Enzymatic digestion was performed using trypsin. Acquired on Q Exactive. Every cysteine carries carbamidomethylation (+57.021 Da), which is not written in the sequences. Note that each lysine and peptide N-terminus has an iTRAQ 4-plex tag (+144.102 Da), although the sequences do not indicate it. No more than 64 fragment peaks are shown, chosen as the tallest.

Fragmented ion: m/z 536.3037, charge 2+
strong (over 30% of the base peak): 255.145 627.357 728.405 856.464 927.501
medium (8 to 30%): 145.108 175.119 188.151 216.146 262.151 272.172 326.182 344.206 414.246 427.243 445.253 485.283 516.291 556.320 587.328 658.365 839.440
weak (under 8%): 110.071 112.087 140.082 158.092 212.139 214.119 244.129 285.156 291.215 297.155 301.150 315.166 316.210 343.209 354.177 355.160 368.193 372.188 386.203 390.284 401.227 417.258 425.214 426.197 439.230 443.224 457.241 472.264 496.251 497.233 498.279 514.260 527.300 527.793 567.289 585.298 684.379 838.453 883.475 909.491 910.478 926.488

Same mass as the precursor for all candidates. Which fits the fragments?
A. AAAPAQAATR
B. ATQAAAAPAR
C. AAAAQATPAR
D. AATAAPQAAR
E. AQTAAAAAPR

Candidate E: AQTAAAAAPR. Matched b and y ions by option: 3 for A, 12 for B, 4 for C, 6 for D and 15 for E.

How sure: very high
Explained peaks:
Imm-R-NH3: 112.087
whole tag: 145.108
y(1)-NH3: 158.092
y(1): 175.119
a(1): 188.151
AAA internal: 214.119
b(1): 216.146
TAA internal: 244.129
y(2)-NH3: 255.145
y(2): 272.172
AAAA internal: 285.156
QTA internal: 301.150
TAAA internal: 315.166
a(2): 316.210
y(3)-NH3: 326.182
y(3): 343.209
b(2): 344.206
QTAA internal: 372.188
y(4): 414.246
a(3): 417.258
b(3)-H2O: 427.243
b(3): 445.253
y(5): 485.283
b(4)-H2O: 498.279
b(4): 516.291
precursor-H2O²⁺: 527.300
precursor-NH3²⁺: 527.793
y(6): 556.320
b(5): 587.328
y(7): 627.357
b(6): 658.365
y(8): 728.405
y(9)-H2O: 838.453
y(9)-NH3: 839.440
y(9): 856.464